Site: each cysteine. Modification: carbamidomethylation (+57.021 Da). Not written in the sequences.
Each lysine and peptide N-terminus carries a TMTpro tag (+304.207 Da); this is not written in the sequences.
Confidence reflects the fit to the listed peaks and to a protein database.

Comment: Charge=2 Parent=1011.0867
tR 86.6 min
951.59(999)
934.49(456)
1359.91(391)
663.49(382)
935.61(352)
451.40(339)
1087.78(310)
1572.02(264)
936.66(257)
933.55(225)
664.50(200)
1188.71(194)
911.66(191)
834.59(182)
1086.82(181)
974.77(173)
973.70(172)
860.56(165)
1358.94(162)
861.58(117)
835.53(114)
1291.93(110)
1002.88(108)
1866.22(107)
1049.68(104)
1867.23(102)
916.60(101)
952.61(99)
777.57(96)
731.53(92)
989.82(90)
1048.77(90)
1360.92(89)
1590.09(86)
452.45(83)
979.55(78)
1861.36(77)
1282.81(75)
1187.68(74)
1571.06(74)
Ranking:
1. QGLQELITGNPDK | very high
Modified residues: only the fixed ones; Elemental formula: C76[13C]14H151N19[15N]4O28; Calculated monoisotopic mass: 2020.1450 Da; Intensity explained: 44%; Bond coverage: 8 of 12; Residues the ladder does not order: Q1-Q4, P11-D12
Peaks accounted for:
y1	451.40
y3	663.49
y4	777.57
y5	834.59
y6	935.61
y7	1048.77
b4	731.53
b5	860.56
b6	973.70
b7	1086.82
b8	1187.68
b10	1358.94
y12-NH3	1572.02
y1 isotope	452.45
y3 isotope	664.50
y5 isotope	835.53
b5 isotope	861.58
y6 isotope	936.66

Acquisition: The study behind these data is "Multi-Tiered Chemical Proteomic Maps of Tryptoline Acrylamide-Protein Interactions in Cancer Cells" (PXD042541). The sample was prepared from Homo sapiens. Conditions of this sample: strain: Ramos; material: cells. Digestion protease: trypsin. The fragments were produced by CID. The fragment scans are low resolution (about ±0.5 m/z).